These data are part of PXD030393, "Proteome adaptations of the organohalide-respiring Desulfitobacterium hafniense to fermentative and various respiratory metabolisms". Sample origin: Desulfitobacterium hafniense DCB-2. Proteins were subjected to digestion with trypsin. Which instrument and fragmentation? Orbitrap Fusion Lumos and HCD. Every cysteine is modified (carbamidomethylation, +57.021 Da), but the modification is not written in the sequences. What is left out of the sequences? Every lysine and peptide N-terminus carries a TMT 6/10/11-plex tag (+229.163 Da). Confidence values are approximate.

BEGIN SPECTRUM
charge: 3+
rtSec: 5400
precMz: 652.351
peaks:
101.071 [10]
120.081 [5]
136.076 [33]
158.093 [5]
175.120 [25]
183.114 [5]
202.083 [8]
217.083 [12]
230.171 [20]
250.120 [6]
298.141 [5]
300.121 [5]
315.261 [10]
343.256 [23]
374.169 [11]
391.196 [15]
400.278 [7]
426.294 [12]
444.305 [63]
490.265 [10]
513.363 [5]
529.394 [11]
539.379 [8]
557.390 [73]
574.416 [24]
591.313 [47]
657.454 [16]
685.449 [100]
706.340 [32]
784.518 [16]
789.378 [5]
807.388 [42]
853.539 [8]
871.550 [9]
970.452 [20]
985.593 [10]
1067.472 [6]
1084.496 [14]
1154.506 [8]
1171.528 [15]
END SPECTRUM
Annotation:
y1	175.120
y3	391.196
y4	490.265
y5	591.313
y6	706.340
y7	807.388
y8	970.452
y9	1084.496
y10	1171.528
b1	343.256
b2	444.305
b3	557.390
b4	685.449
b5	784.518
b6	871.550
b7	985.593
y1-NH3	158.093
y3-NH3	374.169
y7-H2O	789.378
y9-NH3	1067.472
y10-NH3	1154.506
b2-H2O	426.294
b3-H2O	539.379
b6-H2O	853.539
a1	315.261
a3	529.394
a4	657.454
int. SN	202.083
int. TD	217.083
Q immonium	101.071
Y immonium	136.076
tag ion	230.171
Best match: ITLQVSNYTDTVSER, high
Modifications: only the fixed ones; Formula: C81[13C]4H140N21[15N]O30; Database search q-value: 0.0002; Order not shown by the fragments: S13-E14